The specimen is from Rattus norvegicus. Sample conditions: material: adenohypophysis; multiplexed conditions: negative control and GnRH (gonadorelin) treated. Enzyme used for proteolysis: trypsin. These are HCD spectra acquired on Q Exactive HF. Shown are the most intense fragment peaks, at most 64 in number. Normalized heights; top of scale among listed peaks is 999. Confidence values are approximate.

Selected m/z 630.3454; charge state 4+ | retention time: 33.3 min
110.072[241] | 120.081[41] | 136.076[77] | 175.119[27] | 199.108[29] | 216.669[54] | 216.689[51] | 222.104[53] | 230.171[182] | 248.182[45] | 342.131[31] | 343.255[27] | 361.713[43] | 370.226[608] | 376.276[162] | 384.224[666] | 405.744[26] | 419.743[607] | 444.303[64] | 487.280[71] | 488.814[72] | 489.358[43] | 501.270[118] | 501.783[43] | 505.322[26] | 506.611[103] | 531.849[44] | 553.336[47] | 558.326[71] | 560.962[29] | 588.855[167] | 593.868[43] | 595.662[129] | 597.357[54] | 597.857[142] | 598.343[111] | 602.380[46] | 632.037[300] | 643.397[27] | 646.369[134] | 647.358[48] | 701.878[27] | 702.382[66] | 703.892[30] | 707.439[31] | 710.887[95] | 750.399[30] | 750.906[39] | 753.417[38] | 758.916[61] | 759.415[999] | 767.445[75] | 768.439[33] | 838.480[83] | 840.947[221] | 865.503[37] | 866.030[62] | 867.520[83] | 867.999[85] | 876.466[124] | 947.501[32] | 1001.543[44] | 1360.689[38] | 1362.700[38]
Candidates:
- (+229.16)-LTWHAYPEDAENK(+229.16)EK(+229.16) (prob. 99%)
Mods: a TMT 6/10/11-plex tag on the N-terminus, a TMT 6/10/11-plex tag on K13 and a TMT 6/10/11-plex tag on K15
Precursor mass error: +2.1 ppm
Cleavages seen: 12 of 14
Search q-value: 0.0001
Protein's organism: Rattus norvegicus
Precursor neutral mass: 2517.352 Da
Order not shown by the fragments: W3-H4, N12-K13
Assigned peaks:
- y9^2+, 759.415
- b4^2+, 384.224
- b5^2+, 419.743
- imm. H, 110.072
- y10^2+, 840.947
- cleaved tag, 230.171
- y6^2+, 588.855
- y1, 376.276
- y7^2+, 646.369
- y11^2+, 876.466
- b6^2+, 501.270
- y9^3+, 506.611
- y8^2+, 710.887
- b5, 838.480
- imm. Y, 136.076
- b4, 767.445
- y4^2+, 488.814
- y8-17^2+, 702.382
- b2, 444.303
- y5^2+, 553.336
- b6, 1001.543
- y9-17^2+, 750.906
- PED internal, 342.131
- b1, 343.255
- y8-18^2+, 701.878
- y2, 505.322